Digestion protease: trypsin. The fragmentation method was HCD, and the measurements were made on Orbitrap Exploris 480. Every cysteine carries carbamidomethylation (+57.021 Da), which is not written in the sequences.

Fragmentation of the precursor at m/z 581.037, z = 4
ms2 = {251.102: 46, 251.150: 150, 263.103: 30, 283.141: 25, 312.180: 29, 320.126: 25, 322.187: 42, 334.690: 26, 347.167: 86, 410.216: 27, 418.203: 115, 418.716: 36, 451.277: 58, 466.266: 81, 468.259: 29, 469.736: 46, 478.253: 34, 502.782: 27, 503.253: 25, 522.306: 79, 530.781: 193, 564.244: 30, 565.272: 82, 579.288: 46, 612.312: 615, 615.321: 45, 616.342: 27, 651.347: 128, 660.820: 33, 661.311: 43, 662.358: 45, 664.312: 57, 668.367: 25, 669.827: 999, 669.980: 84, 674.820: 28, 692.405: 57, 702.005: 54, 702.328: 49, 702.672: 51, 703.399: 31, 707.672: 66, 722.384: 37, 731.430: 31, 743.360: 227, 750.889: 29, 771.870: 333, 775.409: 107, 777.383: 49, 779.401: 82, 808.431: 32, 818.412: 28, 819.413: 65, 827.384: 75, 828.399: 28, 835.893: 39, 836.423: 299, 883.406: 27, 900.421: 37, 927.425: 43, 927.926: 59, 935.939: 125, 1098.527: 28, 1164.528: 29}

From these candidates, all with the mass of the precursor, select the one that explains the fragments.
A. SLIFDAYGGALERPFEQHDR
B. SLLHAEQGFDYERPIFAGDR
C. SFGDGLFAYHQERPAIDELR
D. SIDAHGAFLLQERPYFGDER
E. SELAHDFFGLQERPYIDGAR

B, sequence SLLHAEQGFDYERPIFAGDR.

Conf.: 99%
What each peak is:
LH internal	251.150
FD internal	263.103
y5++	283.141
GFD internal	320.126
LHA internal	322.187
y3+	347.167
y4+	418.203
b8++	418.716
b5+	522.306
y9++	530.781
DYER internal	564.244
y5+	565.272
y10++	612.312
b6+	651.347
y11-H2O++	660.820
y11-NH3++	661.311
y11++	669.827
y17+++	669.980
y18+++	707.672
y12++	743.360
y13++	771.870
y7+	775.409
b7+	779.401
a8+	808.431
b8-H2O+	818.412
y14-NH3++	827.384
y14++	835.893
b8+	836.423
y15++	900.421
y16-NH3++	927.425
y16-NH3++ isotope	927.926
y16++	935.939
b10+	1098.527